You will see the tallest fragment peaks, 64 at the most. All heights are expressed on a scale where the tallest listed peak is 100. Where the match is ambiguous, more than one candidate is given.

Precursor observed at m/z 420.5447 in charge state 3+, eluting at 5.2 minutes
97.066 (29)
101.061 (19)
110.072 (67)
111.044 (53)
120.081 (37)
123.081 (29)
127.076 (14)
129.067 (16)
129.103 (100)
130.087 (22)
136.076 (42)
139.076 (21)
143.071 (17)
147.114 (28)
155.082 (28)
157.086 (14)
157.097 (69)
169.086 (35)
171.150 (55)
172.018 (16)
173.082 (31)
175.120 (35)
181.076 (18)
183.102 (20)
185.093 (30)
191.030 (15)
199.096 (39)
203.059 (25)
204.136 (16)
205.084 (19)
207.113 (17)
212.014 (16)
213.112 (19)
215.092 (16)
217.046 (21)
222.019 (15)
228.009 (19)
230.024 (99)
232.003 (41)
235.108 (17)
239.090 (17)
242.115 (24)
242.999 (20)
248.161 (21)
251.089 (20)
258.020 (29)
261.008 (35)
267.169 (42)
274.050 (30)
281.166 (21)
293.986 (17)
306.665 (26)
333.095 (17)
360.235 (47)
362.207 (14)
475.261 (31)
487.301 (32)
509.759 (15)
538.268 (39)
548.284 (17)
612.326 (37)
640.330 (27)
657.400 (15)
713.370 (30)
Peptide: SPGASFTHDKGR (prob. 0.99)
Formula: C53H82N18O18; Mass error: +5.4 ppm; Cleavages seen: 7 of 11; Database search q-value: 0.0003; Protein: DNA-directed RNA polymerase subunit beta (rpoB, A0A0K2GAJ6); Organism: Nitrospira moscoviensis; Measured neutral mass: 1258.612 Da
What each peak is:
175.120: y_1
360.235: y_3
475.261: y_4
612.326: y_5
306.665: y_5++
713.370: y_6
509.759: y_9++
538.268: y_10++
185.093: b_2
242.115: b_3
157.097: a_2
110.072: Imm-H
120.081: Imm-F

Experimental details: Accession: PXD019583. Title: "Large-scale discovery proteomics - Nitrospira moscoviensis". This sample is of Nitrospira moscoviensis origin. Conditions of this sample: strain: M-1; genome: NZ_CP011801.1; material: cells; medium: NOB mineral salts medium with nitrite; setting: membrane bioreactor, steady state; extract: membrane protein fraction (DDM solubilised). The digestion used trypsin. Mass spectrometer used: Q Exactive.